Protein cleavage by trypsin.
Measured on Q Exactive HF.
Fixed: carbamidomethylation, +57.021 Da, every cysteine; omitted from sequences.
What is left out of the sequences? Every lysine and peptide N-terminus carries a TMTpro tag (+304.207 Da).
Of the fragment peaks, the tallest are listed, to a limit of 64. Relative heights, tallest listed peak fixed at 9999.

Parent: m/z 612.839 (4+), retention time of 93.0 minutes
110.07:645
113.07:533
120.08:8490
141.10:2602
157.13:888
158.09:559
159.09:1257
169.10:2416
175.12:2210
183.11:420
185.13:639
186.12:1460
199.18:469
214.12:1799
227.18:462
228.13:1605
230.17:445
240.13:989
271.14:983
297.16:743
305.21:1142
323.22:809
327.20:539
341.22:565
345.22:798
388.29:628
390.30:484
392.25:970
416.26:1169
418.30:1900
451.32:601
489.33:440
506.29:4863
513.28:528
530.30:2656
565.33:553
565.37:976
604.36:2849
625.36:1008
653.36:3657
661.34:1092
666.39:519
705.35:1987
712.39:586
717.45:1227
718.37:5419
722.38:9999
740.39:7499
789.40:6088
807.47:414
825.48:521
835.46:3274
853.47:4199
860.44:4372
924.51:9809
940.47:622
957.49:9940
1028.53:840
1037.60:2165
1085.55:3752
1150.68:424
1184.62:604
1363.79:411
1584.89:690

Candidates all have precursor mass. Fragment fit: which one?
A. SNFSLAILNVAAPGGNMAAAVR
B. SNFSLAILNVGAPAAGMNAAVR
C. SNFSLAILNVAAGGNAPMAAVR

The answer is SNFSLAILNVGAPAAGMNAAVR, option B. The counts of b and y ions that match are 15 for A, 21 for B and 14 for C.

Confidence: firm, 99%
Peak annotations: imm(F) = 120.08 | internal AP-CO = 141.10 | internal LA-CO = 157.13 | y1-NH3 = 158.09 | internal AP = 169.10 | y1 = 175.12 | internal LA = 185.13 | internal NV-CO = 186.12 | internal IL-CO = 199.18 | internal NV = 214.12 | internal IL = 227.18 | internal LN = 228.13 | internal APA = 240.13 | internal NVG = 271.14 | internal GAPA = 297.16 | cleaved tag = 305.21 | internal ILN = 341.22 | y3 = 345.22 | b1 = 392.25 | y4 = 416.26 | b2 = 506.29 | y5-NH3 = 513.28 | y5 = 530.30 | a3 = 625.36 | b3 = 653.36 | y6 = 661.34 | a4 = 712.39 | y7 = 718.37 | b4-H2O = 722.38 | b4 = 740.39 | y8 = 789.40 | a5 = 825.48 | b5-H2O = 835.46 | b5 = 853.47 | y9 = 860.44 | b6 = 924.51 | y10-NH3 = 940.47 | y10 = 957.49 | y11 = 1028.53 | b7 = 1037.60 | y12 = 1085.55 | b8 = 1150.68 | y13 = 1184.62 | b10 = 1363.79